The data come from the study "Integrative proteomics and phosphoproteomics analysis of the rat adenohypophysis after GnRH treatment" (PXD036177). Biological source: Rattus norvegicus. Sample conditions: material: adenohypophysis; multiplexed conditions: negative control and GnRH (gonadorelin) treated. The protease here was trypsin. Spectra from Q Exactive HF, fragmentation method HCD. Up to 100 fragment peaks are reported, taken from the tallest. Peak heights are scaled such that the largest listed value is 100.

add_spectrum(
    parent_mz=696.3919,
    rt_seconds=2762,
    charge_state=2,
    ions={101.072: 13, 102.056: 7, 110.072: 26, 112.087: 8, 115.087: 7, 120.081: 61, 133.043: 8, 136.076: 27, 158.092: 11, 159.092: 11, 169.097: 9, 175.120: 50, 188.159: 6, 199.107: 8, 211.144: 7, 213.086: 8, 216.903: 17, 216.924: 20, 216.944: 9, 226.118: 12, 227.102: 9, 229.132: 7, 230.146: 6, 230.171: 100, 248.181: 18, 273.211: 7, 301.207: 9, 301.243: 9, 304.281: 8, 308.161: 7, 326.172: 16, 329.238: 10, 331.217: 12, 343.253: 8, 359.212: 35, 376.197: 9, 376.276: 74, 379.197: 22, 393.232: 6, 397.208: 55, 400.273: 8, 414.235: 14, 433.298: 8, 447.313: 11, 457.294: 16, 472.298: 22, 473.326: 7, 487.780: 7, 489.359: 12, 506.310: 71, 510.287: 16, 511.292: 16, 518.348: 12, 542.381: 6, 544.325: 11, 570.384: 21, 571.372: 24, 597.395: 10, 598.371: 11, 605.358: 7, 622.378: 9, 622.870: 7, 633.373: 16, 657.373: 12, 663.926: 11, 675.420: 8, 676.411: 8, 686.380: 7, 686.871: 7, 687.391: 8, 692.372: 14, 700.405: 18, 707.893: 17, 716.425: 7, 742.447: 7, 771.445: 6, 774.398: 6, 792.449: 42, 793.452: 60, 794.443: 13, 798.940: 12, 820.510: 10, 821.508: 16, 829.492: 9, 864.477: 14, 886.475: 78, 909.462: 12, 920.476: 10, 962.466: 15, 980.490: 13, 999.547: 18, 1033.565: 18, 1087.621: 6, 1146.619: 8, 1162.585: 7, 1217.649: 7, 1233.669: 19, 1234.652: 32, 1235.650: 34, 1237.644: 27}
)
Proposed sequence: (tmt)-ELVEADLFAR
Chance of being right: 99%
Mods: a TMT 6/10/11-plex tag on the N-terminus | Formula: C60[13C]4H103N14[15N]O19 | Error: +2.4 ppm | Matched intensity: 36% | Precursor neutral mass: 1390.769 Da | Residues whose order the peaks leave open: none
Interpreted peaks: 175.120 y1+; 393.232 y3+; 506.310 y4+; 692.372 y6+; 920.476 y8+; 1033.565 y9+; 359.212 b1+; 472.298 b2+; 571.372 b3+; 700.405 b4+; 771.445 b5+; 886.475 b6+; 999.547 b7+; 1146.619 b8+; 1217.649 b9+; 158.092 y1-NH3+; 229.132 y2-NH3+; 376.197 y3-NH3+; 331.217 a1+; 687.391 prec-H2O++; 102.056 Imm-E; 112.087 Imm-R-NH3; 120.081 Imm-F; 230.171 tag ion